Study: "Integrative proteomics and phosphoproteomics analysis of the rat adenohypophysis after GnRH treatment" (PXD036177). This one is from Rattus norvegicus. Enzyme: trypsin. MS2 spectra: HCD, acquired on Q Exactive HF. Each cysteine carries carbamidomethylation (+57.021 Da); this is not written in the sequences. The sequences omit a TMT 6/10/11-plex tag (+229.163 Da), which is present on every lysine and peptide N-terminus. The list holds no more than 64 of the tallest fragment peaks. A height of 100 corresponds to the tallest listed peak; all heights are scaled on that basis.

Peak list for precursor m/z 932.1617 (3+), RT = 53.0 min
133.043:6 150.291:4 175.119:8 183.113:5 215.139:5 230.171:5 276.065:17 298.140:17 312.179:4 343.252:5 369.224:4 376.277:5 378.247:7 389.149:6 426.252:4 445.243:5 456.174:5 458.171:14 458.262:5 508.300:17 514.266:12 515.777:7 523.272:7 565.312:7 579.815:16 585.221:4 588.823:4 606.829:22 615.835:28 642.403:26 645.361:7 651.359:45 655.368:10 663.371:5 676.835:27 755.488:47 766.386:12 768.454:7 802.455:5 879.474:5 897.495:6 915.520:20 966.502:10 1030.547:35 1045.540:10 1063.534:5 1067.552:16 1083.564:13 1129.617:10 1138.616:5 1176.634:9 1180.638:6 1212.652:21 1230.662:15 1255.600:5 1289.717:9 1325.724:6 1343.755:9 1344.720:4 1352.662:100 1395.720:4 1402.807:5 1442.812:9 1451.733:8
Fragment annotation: 133.043 (C(cam) immonium), 175.119 (y1), 215.139 (internal TL), 230.171 (intact tag), 276.065 (internal CD), 312.179 (y2), 343.252 (b1), 389.149 (internal LCD), 456.174 (internal PGDGE), 508.300 (y4), 642.403 (b4), 655.368 (y5), 676.835 (y12++), 755.488 (b5), 768.454 (y6), 897.495 (y7), 915.520 (b6), 1030.547 (b7), 1083.564 (y9), 1129.617 (b8), 1212.652 (b9-H2O), 1230.662 (b9), 1255.600 (y11), 1325.724 (b10-H2O), 1343.755 (b10), 1352.662 (y12), 1442.812 (b11), 1451.733 (y13)
Interpretation: IEGLLCDVTLVPGDGEEIFPVHR, probability 99%
Mods: only the fixed ones | Elemental formula: C122[13C]4H201N30[15N]O38S | Calculated mass: 2793.4574 Da | Precursor mass error: +2.1 ppm | Intensity explained: 57% | Taxon: Rattus norvegicus